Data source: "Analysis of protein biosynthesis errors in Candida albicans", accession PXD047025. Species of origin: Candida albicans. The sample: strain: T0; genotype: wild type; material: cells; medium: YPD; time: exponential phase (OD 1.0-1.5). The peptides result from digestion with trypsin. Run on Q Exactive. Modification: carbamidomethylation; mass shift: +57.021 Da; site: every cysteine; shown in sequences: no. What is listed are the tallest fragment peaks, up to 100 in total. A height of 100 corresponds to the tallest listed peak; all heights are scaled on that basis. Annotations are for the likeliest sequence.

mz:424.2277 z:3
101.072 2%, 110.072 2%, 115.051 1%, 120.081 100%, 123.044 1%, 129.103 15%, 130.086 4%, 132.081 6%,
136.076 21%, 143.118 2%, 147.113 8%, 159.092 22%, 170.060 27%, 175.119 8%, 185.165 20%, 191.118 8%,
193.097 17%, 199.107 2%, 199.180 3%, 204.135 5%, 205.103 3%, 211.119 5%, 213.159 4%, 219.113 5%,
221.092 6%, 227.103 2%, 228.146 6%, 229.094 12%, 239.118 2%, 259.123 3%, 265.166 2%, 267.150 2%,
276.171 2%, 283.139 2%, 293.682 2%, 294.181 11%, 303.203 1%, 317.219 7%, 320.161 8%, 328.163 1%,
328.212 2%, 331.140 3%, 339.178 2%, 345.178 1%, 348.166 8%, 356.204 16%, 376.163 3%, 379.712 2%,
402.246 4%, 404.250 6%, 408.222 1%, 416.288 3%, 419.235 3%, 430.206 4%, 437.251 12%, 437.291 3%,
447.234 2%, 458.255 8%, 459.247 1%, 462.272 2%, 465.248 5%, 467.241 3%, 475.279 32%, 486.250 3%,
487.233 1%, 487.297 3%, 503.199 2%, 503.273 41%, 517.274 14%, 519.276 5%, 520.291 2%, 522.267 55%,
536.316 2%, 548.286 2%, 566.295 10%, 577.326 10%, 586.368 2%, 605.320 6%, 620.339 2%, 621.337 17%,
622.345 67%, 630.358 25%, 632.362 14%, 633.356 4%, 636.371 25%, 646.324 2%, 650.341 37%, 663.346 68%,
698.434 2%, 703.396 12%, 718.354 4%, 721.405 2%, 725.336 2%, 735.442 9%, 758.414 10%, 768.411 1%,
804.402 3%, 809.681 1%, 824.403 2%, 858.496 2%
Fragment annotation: y1 147.113, y2 294.181, y3 408.222, y4 465.248, y5 522.267, y6 621.337, y7 768.411, b2 228.146, b3 356.204, b4 503.273, b5 650.341, y1-H2O 129.103, y1-NH3 130.086, y2-H2O 276.171, y4-H2O 447.234, b2-NH3 211.119, b3-NH3 339.178, b4-NH3 486.250, a3 328.212, a4 475.279, a5 622.345, internal GGN 229.094, internal VGGN 328.163, internal GGNF 376.163, immonium Q 101.072, immonium F 120.081
ID: ARQFFVGGNFK (secure)
Calculated mass: 1269.6618 Da; Source protein: Triosephosphate isomerase (TPI1, Q9P940); Protein positions: 2-12; Organism: Candida albicans; Neutral mass: 1269.661 Da; Order taken from the database: A1-R2
Apparently also in the isolation window: IVGYVLGK/2 at m/z 424.77, with y2 204.135, b2 213.159, y3 317.219, y4 416.288, y6 636.371, y7 735.442